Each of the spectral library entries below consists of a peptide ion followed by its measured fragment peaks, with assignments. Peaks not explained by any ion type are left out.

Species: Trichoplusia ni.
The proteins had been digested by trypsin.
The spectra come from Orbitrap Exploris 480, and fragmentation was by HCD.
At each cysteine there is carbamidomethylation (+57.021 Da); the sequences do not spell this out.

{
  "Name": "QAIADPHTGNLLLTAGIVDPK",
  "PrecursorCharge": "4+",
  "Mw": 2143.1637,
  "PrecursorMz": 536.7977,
  "mz_array": [129.102, 145.097, 147.113, 172.108, 173.092, 182.092, 200.103, 226.155, 230.113, 244.165, 296.160, 313.187, 359.193, 458.264, 481.240, 494.236, 503.241, 507.231, 550.778, 559.783, 570.355, 607.323, 620.316, 628.367, 699.402, 800.454, 913.537, 914.536, 988.447, 1101.530],
  "intensity_array": [173, 56, 135, 105, 232, 87, 132, 145, 231, 999, 123, 111, 93, 56, 338, 174, 66, 123, 305, 118, 405, 109, 166, 314, 210, 174, 89, 89, 214, 93],
  "ann": ["y1-18", "int(TA-28)", "y1", "a2", "int(TA)", "b2-18", "b2", "y2-18", "int(TAG)", "y2", "b3-17", "b3", "y3", "y4", "b5-18", "b10-18^2", "b10^2", "int(PHTGN)", "b11-18^2", "b11^2", "y11^2", "b12-18^2", "int(PHTGNL)", "y6", "y7", "y8", "y9", "y9 isotope", "b10-17", "b11-17"]
}
Assignment confidence: 99%